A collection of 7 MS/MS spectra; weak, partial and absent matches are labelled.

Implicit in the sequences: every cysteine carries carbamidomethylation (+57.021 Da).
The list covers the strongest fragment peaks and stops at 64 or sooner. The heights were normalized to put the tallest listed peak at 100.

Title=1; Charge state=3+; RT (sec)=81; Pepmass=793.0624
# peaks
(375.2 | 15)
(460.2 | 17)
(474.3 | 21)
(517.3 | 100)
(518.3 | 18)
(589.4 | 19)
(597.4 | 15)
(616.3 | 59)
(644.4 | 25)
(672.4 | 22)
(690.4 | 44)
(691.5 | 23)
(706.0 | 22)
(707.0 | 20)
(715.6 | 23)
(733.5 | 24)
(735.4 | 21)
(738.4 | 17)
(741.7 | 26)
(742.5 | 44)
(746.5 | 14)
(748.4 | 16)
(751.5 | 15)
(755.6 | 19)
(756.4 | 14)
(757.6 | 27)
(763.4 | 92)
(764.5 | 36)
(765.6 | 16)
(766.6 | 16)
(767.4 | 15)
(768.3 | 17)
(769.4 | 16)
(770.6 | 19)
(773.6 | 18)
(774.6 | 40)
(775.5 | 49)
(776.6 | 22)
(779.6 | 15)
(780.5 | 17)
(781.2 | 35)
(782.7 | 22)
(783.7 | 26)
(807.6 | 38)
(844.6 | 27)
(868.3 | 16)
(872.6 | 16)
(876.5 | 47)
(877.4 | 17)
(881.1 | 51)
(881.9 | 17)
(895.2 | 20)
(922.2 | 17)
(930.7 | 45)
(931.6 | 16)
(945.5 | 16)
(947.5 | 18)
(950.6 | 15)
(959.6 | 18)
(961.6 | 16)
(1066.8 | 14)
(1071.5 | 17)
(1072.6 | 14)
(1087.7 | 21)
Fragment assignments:
460.2 → y4
517.3 → y5
616.3 → y6
763.4 → y7
876.5 → y8
947.5 → y9
474.3 → y9(2+)
844.6 → y15(2+)
895.2 → y16(2+)
945.5 → y17(2+)
589.4 → b5
690.4 → b6
751.5 → b13(2+)
930.7 → b16(2+)
959.6 → b17(2+)
1087.7 → b19(2+)
742.5 → b13-H2O(2+)
872.6 → b15-H2O(2+)
672.4 → b11(2+) or b6-H2O
950.6 → b8 or b17-H2O(2+)
518.3 → y5 isotope
691.5 → b6 isotope
764.5 → y7 isotope
877.4 → y8 isotope
Rank 1: QVLFTTPYYDN[Deamidated]SALFVGQQGK (likely) or QVLFTTPYYDNSALFVGQQGK isolated at M+1 (unlikely)
Measured neutral mass: 2376.165 Da

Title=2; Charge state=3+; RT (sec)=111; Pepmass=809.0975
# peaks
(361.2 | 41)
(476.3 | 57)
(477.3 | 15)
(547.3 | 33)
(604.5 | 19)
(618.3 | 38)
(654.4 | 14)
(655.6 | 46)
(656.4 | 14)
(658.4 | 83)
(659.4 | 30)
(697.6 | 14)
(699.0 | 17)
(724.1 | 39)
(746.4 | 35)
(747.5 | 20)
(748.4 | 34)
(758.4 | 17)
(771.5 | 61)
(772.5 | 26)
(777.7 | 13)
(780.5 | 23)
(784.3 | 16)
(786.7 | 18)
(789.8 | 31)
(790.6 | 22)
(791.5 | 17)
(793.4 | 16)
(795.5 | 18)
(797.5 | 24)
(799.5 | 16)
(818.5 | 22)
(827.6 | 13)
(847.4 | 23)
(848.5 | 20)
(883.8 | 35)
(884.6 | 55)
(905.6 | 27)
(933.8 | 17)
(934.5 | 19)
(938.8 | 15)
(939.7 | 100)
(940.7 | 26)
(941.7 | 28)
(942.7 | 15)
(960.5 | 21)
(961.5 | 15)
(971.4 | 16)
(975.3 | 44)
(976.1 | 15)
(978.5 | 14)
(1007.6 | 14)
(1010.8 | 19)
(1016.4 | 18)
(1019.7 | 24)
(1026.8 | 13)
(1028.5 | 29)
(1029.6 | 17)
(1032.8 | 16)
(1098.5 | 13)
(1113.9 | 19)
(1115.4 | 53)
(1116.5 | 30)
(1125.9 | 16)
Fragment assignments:
658.4 → y5
771.5 → y6
884.6 → y7
1028.5 → y9
655.6 → y12(2+)
1019.7 → y19(2+)
699.0 → b14(2+)
827.6 → b17(2+)
883.8 → b18(2+)
818.5 → b17-H2O(2+)
971.4 → y8 or y18(2+)
659.4 → y5 isotope
772.5 → y6 isotope
1029.6 → y9 isotope
Rank 1: SGELPVDNFGVPLAGSLIPWIDK isolated at M+1 (probable)
Monoisotopic mass: 2423.2737 Da | Measured neutral mass: 2424.271 Da (M+1 peak) | Order not fixed by the main ion series: S1-L4, P5-V11, P12-A14, G15-S16, P19-K23

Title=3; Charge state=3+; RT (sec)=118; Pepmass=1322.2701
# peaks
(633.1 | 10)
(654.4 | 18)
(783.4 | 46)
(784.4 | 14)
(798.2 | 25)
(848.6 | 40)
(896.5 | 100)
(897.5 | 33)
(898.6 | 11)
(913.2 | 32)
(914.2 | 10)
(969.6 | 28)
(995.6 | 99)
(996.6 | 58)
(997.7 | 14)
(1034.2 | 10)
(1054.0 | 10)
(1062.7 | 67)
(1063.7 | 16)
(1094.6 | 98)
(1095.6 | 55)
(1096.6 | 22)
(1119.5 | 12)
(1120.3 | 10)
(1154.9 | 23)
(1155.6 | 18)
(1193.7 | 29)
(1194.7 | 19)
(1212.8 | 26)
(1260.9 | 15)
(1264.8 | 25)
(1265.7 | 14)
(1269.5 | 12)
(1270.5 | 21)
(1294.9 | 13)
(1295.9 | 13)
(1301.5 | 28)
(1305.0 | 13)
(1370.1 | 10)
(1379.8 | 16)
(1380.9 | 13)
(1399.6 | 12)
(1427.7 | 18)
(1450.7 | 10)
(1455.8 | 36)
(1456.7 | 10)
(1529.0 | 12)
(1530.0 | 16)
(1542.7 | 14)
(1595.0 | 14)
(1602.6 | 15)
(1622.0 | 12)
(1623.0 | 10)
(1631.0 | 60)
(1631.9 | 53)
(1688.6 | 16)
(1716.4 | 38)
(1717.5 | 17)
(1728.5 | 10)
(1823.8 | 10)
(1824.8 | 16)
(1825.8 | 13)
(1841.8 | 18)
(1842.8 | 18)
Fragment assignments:
654.4 → y5
783.4 → y6
896.5 → y7
995.6 → y8
1094.6 → y9
1193.7 → y10
1264.8 → y11
633.1 → y11(2+)
1379.8 → y12
1450.7 → y13
798.2 → y15(2+)
848.6 → y16(2+)
1824.8 → y17
913.2 → y17(2+)
969.6 → y18(2+)
1034.2 → y19(2+)
1062.7 → y20(2+)
1154.9 → y22(2+)
1370.1 → y26(2+)
1529.0 → y30(2+)
1427.7 → b15
1542.7 → b16
1841.8 → b19
1823.8 → b19-H2O or y36-H2O(2+)
784.4 → y6 isotope
897.5 → y7 isotope
996.6 → y8 isotope
1095.6 → y9 isotope
1194.7 → y10 isotope
1265.7 → y11 isotope
1380.9 → y12 isotope
1825.8 → y17 isotope
1842.8 → b19 isotope
Rank 1: SVNSM[Dioxidation]GLGMM[Oxidation]GGGSLDDALGELETGSADAVVVLENDLHR (possible) or SVNSMGLGM[Dioxidation]M[Oxidation]GGGSLDDALGELETGSADAVVVLENDLHR (unlikely) or SVNSM[Dioxidation]GLGM[Oxidation]MGGGSLDDALGELETGSADAVVVLENDLHR (unlikely)
Measured neutral mass: 3963.788 Da

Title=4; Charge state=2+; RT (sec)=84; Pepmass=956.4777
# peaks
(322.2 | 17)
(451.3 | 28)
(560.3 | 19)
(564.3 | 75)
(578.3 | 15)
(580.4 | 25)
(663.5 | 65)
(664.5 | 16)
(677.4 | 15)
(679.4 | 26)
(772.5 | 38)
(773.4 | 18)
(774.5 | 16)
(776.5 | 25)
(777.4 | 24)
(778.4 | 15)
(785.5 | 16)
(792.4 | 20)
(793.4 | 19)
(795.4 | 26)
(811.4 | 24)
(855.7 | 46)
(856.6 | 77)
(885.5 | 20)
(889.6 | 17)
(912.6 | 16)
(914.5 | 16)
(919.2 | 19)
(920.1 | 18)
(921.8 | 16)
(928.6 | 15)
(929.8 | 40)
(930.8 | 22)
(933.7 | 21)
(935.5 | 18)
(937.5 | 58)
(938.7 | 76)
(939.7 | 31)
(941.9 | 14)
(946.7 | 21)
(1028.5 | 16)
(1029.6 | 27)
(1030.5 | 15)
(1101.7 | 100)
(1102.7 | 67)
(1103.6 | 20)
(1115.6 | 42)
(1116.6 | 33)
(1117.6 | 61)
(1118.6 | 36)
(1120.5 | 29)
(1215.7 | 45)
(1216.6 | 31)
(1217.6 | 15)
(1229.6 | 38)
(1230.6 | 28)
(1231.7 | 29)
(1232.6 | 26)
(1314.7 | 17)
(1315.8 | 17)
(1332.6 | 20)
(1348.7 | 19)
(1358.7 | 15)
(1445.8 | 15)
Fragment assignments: none
Rank 1: not identified
Measured neutral mass: 1910.941 Da

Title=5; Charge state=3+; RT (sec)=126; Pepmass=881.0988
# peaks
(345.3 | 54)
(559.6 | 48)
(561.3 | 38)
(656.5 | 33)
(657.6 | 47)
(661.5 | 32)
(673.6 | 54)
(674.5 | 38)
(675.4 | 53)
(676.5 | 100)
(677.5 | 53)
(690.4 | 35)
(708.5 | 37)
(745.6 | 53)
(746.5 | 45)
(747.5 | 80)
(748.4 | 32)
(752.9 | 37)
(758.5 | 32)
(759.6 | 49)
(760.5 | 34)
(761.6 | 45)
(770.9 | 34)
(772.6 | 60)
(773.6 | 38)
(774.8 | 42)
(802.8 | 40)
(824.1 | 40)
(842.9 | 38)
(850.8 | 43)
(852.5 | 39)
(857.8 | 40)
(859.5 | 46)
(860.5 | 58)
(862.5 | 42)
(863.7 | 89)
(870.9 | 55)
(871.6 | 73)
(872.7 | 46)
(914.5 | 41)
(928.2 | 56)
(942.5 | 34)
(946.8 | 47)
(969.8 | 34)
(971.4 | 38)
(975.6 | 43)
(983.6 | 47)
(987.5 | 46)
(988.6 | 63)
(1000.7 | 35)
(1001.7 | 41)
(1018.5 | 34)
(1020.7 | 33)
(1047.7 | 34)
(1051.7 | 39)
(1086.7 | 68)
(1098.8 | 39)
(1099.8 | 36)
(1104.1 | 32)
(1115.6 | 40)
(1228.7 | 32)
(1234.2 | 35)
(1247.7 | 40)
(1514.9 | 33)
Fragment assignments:
747.5 → y14(2+)
345.3 → b3
561.3 → b5
690.4 → b6
673.6 → b12(2+)
971.4 → b18(2+)
1247.7 → b23(2+)
914.5 → y8 or b17(2+)
Rank 1: RTSESELTGWPTPVANTNPQPETK isolated at M+1 (unlikely)
Measured neutral mass: 2640.275 Da (M+1 peak)

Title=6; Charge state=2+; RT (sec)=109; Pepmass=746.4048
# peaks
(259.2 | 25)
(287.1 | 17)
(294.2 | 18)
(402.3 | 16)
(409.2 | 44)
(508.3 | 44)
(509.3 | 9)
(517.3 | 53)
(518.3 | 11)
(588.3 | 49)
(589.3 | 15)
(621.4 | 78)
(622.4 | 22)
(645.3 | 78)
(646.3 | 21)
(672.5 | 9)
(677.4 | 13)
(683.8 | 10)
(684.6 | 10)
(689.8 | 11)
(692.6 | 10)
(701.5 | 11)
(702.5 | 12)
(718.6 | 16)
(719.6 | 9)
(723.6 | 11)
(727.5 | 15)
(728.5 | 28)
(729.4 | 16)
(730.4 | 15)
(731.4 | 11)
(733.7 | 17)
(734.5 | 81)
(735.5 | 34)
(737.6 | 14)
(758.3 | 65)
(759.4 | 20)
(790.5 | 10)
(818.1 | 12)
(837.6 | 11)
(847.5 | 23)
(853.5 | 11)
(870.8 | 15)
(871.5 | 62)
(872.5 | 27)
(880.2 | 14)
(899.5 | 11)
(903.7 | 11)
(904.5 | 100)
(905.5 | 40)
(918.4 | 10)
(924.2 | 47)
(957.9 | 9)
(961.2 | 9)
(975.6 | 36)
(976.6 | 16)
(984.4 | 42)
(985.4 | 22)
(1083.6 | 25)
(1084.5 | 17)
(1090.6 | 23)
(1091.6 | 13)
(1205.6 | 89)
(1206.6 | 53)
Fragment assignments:
294.2 → y2
409.2 → y3
508.3 → y4
621.4 → y5
734.5 → y6
847.5 → y7
904.5 → y8
975.6 → y9
1090.6 → y10
1205.6 → y11
287.1 → b2
402.3 → b3
517.3 → b4
588.3 → b5
645.3 → b6
758.3 → b7
871.5 → b8
984.4 → b9
1083.6 → b10
853.5 → b8-H2O
259.2 → a2
737.6 → precursor-H2O(2+)
509.3 → y4 isotope
518.3 → b4 isotope
589.3 → b5 isotope
622.4 → y5 isotope
646.3 → b6 isotope
735.5 → y6 isotope
759.4 → b7 isotope
872.5 → b8 isotope
905.5 → y8 isotope
976.6 → y9 isotope
985.4 → b9 isotope
1084.5 → b10 isotope
1091.6 → y10 isotope
1206.6 → y11 isotope
Rank 1: [Delta:H(2)C(2)]-LFDDAGLILVDFK (probable)
Monoisotopic mass: 1490.8021 Da | Precursor mass error: -4.7 ppm | Measured neutral mass: 1490.795 Da | Order not fixed by the main ion series: L1-F2, F12-K13

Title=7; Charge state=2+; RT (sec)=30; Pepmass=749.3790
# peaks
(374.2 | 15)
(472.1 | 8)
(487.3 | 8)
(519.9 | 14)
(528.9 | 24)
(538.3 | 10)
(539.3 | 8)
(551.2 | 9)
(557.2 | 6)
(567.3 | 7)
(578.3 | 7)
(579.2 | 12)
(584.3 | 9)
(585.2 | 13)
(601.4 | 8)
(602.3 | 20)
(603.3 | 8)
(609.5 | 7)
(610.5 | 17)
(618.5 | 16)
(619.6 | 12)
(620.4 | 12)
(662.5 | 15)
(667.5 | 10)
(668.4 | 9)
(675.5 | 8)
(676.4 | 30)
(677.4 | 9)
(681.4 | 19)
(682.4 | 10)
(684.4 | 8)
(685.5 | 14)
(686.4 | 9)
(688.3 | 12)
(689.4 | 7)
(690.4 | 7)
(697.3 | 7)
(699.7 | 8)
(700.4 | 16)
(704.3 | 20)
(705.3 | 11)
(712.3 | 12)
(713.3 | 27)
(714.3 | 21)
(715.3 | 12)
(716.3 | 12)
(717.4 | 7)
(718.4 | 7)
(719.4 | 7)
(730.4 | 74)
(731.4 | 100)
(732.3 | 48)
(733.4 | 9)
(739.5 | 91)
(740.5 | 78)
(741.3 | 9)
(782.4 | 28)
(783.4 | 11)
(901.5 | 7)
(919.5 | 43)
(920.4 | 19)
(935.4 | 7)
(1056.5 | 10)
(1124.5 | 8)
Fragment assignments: none
Rank 1: unknown
Measured neutral mass: 1496.743 Da

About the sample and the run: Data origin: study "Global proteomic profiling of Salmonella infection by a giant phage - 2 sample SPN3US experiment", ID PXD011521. Proteolysis was carried out with trypsin. Run on LTQ Orbitrap Velos. MS2 resolution: low (0.5 m/z tolerance).